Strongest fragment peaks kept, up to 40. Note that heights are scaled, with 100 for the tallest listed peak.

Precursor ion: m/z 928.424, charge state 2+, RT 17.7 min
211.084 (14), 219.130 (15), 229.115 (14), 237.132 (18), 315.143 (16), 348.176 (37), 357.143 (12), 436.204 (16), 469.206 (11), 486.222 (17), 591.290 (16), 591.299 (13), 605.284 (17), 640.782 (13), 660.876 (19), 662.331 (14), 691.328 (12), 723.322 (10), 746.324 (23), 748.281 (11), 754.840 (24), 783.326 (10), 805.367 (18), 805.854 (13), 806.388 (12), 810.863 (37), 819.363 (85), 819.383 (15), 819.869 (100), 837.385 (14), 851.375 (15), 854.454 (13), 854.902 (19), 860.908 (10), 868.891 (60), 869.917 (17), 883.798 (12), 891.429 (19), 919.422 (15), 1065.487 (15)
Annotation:
* 819.869 = b14++ M+1
* 819.363 = b14++
* 868.891 = b15++
* 348.176 = y3+
* 810.863 = b14-NH3++
* 754.840 = b13++
* 746.324 = b13-NH3++
* 891.429 = b8+
* 237.132 = b2+
* 486.222 = QEEV internal
* 605.284 = y5+
* 315.143 = WQ internal
* 591.290 = b5+
* 219.130 = y2+
* 919.422 = parent-H2O++
* 1065.487 = b10+
* 662.331 = b6+
Peptide: VHPQEATQSSWQEEVT 0.99
Modifications: none
Share of listed intensity explained: 63%
Cleavages seen: 9 of 15
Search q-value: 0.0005
Organism: Mus musculus
Measured neutral mass: 1854.833 Da
Residues the ladder does not order: V1-H2, P3-E5, T7-Q8, Q12-E13

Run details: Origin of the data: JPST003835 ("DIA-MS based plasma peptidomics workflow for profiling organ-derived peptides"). Biological source: Mus musculus. Recorded for this sample: material: kidney; extract: endogenous peptide extract. These peptides were analyzed without prior protease digestion. The instrument in this experiment was timsTOF HT.